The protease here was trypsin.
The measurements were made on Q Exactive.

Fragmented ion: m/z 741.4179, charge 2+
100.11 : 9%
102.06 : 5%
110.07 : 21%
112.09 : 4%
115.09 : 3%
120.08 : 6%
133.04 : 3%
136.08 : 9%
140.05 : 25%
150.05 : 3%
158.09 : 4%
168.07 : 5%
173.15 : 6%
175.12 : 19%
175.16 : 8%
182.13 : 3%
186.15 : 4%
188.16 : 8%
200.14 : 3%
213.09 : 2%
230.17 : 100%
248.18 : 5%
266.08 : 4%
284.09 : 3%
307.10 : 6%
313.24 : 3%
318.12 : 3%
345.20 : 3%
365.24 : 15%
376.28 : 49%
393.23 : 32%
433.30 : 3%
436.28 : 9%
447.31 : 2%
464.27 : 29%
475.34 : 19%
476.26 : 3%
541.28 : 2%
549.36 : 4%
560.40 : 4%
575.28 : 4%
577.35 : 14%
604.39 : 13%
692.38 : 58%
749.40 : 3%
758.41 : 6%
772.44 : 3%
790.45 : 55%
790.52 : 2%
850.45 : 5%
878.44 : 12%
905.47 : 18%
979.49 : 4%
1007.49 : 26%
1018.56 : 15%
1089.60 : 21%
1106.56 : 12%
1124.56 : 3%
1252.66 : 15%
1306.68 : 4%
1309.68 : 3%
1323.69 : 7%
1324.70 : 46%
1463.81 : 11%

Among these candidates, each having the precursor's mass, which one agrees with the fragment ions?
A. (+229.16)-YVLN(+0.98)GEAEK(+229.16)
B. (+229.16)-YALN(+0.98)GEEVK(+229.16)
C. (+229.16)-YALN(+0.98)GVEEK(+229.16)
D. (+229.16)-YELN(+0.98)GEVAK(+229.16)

B
b and y ions matched to peaks: 4 for A, 15 for B, 11 for C and 5 for D.

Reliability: 99%
Annotation: 102.06 = E immonium | 136.08 = Y immonium | 230.17 = intact tag | 365.24 = a1 | 376.28 = y1 | 393.23 = b1 | 436.28 = a2 | 464.27 = b2 | 475.34 = y2 | 549.36 = a3 | 577.35 = b3 | 604.39 = y3 | 692.38 = b4 | 749.40 = b5 | 772.44 = y5-H2O | 790.45 = y5 | 850.45 = a6 | 878.44 = b6 | 905.47 = y6 | 979.49 = a7 | 1007.49 = b7 | 1018.56 = y7 | 1089.60 = y8 | 1106.56 = b8